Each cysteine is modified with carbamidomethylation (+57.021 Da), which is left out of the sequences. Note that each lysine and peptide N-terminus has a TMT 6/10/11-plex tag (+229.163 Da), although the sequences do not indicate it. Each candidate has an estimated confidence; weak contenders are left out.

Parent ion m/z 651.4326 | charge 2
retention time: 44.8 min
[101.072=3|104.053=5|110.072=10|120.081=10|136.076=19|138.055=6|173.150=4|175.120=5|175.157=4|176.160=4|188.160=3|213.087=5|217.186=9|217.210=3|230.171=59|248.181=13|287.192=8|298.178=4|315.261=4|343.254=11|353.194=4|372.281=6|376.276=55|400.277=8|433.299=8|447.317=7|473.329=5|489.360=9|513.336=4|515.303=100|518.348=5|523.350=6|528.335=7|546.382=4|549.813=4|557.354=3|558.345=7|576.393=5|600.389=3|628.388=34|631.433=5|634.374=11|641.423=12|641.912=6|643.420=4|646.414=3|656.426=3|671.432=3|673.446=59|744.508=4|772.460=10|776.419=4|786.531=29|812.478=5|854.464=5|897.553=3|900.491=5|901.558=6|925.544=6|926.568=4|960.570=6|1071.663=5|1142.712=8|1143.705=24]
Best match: SQILAALK
Reliability: 90%
Calculated mass: 1300.8484 Da
Backbone bonds with an ion: 4 of 7
Protein match: DNA fragmentation factor subunit alpha (Dffa, A0ABK0LL66)
Residues: 239-246
Measured neutral mass: 1300.851 Da
Residues whose order the peaks leave open: S1-I3
Matched peaks:
| m/z | ion |
|---|---|
| 101.072 | Q immonium |
| 230.171 | intact tag |
| 376.276 | y1 |
| 489.360 | y2 |
| 558.345 | b3 |
| 631.433 | y4 |
| 671.432 | b4 |

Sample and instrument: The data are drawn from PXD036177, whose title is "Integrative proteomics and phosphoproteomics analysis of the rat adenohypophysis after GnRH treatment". The sample derives from Rattus norvegicus. Sample conditions: material: adenohypophysis; multiplexed conditions: negative control and GnRH (gonadorelin) treated. Cleavage enzyme: trypsin. Peptides were fragmented with HCD and the spectra were recorded on Q Exactive HF.